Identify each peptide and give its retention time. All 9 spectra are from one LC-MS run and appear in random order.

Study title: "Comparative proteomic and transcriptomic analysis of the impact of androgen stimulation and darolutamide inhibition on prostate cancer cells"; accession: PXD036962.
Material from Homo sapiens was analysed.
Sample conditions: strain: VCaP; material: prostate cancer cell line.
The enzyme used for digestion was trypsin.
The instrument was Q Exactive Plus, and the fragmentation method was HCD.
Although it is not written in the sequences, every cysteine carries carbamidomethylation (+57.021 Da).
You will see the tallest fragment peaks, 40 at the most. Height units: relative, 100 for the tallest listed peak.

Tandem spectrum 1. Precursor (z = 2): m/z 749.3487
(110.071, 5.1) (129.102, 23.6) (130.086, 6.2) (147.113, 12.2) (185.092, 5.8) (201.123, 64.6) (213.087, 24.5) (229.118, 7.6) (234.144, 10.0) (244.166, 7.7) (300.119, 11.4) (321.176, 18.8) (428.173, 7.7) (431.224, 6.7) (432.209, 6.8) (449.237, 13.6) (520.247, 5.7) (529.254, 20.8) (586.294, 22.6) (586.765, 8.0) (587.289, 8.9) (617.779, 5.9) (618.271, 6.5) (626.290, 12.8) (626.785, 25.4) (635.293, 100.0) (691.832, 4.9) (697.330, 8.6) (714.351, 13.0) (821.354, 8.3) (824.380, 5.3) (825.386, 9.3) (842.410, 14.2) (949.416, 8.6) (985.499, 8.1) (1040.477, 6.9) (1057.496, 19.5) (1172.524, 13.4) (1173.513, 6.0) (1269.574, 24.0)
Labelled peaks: y1 at 147.113, y2 at 234.144, y3 at 321.176, y4 at 449.237, y5 at 586.294, y6 at 714.351, y7 at 842.410, y9 at 1057.496, y9 2+ at 529.254, y10 at 1172.524, y10 2+ at 586.765, y11 at 1269.574, y11 2+ at 635.293, y12 2+ at 691.832, b2 at 229.118, y1-H2O at 129.102, y1-NH3 at 130.086, y4-H2O at 431.224, y4-NH3 at 432.209, y6-NH3 at 697.330, y7-NH3 at 825.386, y9-NH3 at 1040.477, y9-H2O 2+ at 520.247, y11-H2O 2+ at 626.290, y11-NH3 2+ at 626.785, a2 at 201.123, internal PD-CO at 185.092, internal PD at 213.087, internal PDS at 300.119, immonium H at 110.071
Top hit: DLPDSQQQHQSSK
Conf.: secure
tR = 19.4 min

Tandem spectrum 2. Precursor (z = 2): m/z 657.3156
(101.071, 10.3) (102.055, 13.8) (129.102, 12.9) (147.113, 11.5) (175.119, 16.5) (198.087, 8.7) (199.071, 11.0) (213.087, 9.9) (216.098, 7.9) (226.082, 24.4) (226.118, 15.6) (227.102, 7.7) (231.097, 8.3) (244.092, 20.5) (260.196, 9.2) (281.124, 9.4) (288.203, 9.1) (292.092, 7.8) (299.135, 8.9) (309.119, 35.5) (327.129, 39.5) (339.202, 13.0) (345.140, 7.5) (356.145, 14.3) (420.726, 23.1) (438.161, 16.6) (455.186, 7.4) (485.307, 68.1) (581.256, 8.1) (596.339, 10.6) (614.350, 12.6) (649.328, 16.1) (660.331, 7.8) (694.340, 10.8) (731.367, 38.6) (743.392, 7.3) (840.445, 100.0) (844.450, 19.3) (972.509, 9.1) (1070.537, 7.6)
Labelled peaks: y1 at 147.113, y2 at 260.196, y4 at 485.307, y5 at 614.350, y6 at 743.392, y7 at 840.445, y7 2+ at 420.726, y9 at 1070.537, b2 at 244.092, b3 at 345.140, y1-H2O at 129.102, y5-H2O at 596.339, b2-H2O at 226.082, b3-H2O at 327.129, a1 at 102.055, a2 at 216.098, internal TE-H2O at 213.087, internal PQ at 226.118, internal EP at 227.102, internal TE at 231.097, internal PQL at 339.202, internal EPE at 356.145, internal PEEPQ at 581.256, internal PEEPQL at 694.340, immonium Q at 101.071
Top hit: ENTEPEEPQLK
Conf.: secure
tR = 34.8 min

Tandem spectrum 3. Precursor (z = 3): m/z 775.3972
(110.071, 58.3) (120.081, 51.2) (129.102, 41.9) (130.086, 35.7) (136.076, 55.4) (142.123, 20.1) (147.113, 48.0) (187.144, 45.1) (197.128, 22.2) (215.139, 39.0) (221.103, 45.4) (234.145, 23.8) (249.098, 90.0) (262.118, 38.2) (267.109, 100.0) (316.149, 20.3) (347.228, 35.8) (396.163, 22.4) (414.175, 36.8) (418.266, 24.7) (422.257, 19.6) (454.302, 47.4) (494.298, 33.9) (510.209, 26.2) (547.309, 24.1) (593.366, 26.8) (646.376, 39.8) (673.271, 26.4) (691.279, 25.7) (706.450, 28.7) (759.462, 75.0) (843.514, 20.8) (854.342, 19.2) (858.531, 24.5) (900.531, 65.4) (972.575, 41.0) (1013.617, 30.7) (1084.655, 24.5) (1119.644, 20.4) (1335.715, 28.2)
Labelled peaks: y1 at 147.113, y3 at 347.228, y4 at 494.298, y5 at 593.366, y6 at 706.450, y7 at 843.514, y7 2+ at 422.257, y8 at 900.531, y9 at 1013.617, y10 at 1084.655, b2 at 267.109, b3 at 414.175, b5 at 691.279, b6 at 854.342, y1-H2O at 129.102, y1-NH3 at 130.086, b2-H2O at 249.098, b3-H2O at 396.163, b4-H2O at 510.209, b5-H2O at 673.271, internal FN at 262.118, internal SLD at 316.149, immonium H at 110.071, immonium F at 120.081, immonium Y at 136.076
Top hit: EHFNYYSLDAALGHLVFSLK
Conf.: secure
Probably mixed in: LTTDFNVIVEALSK, 2+, precursor 775.43. Ions: b2 at 215.139, y2 at 234.145, y4 at 418.266, y5 at 547.309, y6 at 646.376, y7 at 759.462, y8 at 858.531, y9 at 972.575, y10 at 1119.644, y12 at 1335.715
tR = 95.2 min

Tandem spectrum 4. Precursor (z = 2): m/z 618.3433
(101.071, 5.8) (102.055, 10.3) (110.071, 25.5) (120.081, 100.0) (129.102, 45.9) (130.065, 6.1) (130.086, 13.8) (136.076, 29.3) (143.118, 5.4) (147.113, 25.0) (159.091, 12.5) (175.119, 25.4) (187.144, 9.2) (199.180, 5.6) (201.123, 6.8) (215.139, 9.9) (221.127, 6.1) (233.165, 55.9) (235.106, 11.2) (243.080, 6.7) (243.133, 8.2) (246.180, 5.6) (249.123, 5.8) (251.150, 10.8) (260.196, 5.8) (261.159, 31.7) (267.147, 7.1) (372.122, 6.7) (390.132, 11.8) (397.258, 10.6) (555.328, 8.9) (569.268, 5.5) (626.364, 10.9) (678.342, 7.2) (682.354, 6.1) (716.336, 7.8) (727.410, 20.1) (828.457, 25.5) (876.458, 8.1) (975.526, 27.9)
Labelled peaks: y1 at 147.113, y2 at 260.196, y3 at 397.258, y5 at 555.328, y6 at 626.364, y7 at 727.410, y8 at 828.457, y9 at 975.526, b2 at 261.159, y1-H2O at 129.102, y1-NH3 at 130.086, a2 at 233.165, internal FT-CO at 221.127, internal FT at 249.123, internal HL at 251.150, immonium H at 110.071, immonium F at 120.081
Top hit: LFFTTASAHLK
Conf.: secure
tR = 57.7 min

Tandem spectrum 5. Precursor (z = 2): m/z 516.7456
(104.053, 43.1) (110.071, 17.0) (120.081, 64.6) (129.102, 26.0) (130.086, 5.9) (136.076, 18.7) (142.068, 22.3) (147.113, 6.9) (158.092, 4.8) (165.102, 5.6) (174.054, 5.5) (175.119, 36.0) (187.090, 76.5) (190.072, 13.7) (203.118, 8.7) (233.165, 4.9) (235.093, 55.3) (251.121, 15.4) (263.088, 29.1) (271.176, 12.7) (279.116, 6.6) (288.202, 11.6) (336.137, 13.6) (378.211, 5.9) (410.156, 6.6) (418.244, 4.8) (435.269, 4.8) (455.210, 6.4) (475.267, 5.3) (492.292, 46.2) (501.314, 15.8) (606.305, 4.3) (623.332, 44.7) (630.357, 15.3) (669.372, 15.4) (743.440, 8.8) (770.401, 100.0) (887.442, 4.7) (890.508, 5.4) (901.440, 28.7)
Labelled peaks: y1 at 175.119, y2 at 288.202, y3 at 435.269, y4 at 492.292, y5 at 623.332, y6 at 770.401, y7 at 901.440, b2 at 263.088, b3 at 410.156, y1-NH3 at 158.092, y2-NH3 at 271.176, y3-NH3 at 418.244, y4-NH3 at 475.267, y5-NH3 at 606.305, a2 at 235.093, internal MF-CO at 251.121, internal MF at 279.116, internal FMG at 336.137, immonium M at 104.053, immonium F at 120.081
Top hit: MMFMGFIR
Conf.: secure
tR = 83.0 min

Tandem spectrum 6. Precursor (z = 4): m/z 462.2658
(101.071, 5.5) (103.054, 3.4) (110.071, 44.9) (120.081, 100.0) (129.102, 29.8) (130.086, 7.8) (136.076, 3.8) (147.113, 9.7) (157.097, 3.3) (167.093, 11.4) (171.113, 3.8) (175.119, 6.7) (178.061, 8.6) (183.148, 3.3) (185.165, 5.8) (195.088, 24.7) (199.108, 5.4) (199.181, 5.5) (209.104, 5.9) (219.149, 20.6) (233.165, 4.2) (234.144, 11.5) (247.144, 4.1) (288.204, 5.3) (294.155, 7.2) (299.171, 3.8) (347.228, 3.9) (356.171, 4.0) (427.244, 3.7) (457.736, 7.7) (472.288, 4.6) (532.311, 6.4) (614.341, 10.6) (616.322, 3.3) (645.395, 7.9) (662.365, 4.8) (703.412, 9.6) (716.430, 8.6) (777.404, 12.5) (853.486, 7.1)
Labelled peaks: y1 at 147.113, y2 at 234.144, y3 at 347.228, y5 at 532.311, y6 at 645.395, y7 at 716.430, y8 at 853.486, y8 2+ at 427.244, y13 2+ at 703.412, b2 at 247.144, y1-H2O at 129.102, y1-NH3 at 130.086, a2 at 219.149, internal VG at 157.097, internal GH-CO at 167.093, internal LG at 171.113, internal GH at 195.088, internal PT at 199.108, internal HA at 209.104, internal VGH at 294.155, internal LGQ at 299.171, immonium Q at 101.071, immonium H at 110.071, immonium F at 120.081
Top hit: FVGHPTLLQHALGQISK
Conf.: secure
tR = 62.2 min

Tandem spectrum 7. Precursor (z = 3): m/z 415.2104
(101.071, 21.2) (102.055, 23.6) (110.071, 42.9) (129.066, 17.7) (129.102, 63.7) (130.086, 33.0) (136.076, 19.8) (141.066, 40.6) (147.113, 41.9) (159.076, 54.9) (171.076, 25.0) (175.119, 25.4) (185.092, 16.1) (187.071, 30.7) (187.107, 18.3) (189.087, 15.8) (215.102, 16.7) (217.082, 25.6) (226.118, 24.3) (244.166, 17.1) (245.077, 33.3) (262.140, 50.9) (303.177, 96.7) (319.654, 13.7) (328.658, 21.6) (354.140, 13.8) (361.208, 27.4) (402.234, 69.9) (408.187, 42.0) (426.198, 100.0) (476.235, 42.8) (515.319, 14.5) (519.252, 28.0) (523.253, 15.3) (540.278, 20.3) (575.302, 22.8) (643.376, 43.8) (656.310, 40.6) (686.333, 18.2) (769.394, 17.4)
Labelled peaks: y1 at 147.113, y2 at 262.140, y3 at 361.208, y4 at 476.235, y5 at 575.302, b2 at 245.077, y1-H2O at 129.102, y1-NH3 at 130.086, y6-NH3 at 686.333, b4-H2O at 426.198, b5-H2O at 523.253, a1 at 102.055, a2 at 217.082, immonium Q at 101.071
Top hit: EDKAPQVDVDK
Conf.: secure
tR = 26.4 min

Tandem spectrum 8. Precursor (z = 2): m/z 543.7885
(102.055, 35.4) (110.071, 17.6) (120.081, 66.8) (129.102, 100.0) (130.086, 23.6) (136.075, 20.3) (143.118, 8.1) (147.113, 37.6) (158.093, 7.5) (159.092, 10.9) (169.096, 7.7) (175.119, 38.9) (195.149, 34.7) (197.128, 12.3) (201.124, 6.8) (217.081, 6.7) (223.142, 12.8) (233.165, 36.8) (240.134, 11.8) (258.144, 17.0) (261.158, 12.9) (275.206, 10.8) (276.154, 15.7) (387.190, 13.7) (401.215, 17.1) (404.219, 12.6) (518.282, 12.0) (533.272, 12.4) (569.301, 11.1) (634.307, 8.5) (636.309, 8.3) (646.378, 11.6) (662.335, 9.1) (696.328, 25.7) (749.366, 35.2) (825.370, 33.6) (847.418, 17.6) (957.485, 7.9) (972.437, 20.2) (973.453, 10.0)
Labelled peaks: y1 at 147.113, y2 at 276.154, y4 at 518.282, y5 at 646.378, y1-H2O at 129.102, y1-NH3 at 130.086, y2-H2O at 258.144, y3-H2O at 387.190, immonium E at 102.055
Top hit: [Gln->pyro-Glu]-QSLEKLEEK
Conf.: secure
tR = 42.0 min

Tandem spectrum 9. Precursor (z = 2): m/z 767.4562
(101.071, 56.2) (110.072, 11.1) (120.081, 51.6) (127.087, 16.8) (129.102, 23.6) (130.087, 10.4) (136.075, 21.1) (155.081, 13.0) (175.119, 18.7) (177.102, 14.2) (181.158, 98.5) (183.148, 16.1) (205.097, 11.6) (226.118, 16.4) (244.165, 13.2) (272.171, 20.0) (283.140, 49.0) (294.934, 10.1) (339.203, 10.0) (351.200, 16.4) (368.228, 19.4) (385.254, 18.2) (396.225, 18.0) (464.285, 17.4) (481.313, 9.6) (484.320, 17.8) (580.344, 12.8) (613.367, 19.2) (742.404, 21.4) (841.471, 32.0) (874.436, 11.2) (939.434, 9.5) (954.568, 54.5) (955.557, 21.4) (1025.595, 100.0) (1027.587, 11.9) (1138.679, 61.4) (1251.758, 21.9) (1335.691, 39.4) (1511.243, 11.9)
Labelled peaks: y1 at 175.119, y2 at 272.171, y3 at 385.254, y4 at 484.320, y5 at 613.367, y6 at 742.404, y7 at 841.471, y8 at 954.568, y9 at 1025.595, y10 at 1138.679, y11 at 1251.758, b2 at 155.081, b3 at 283.140, b4 at 396.225, b6 at 580.344, y3-NH3 at 368.228, a2 at 127.087, internal PQ at 226.118, internal PQL at 339.203, immonium Q at 101.071
Top hit: GPQLLALVEEVLPR
Conf.: secure
tR = 111.0 min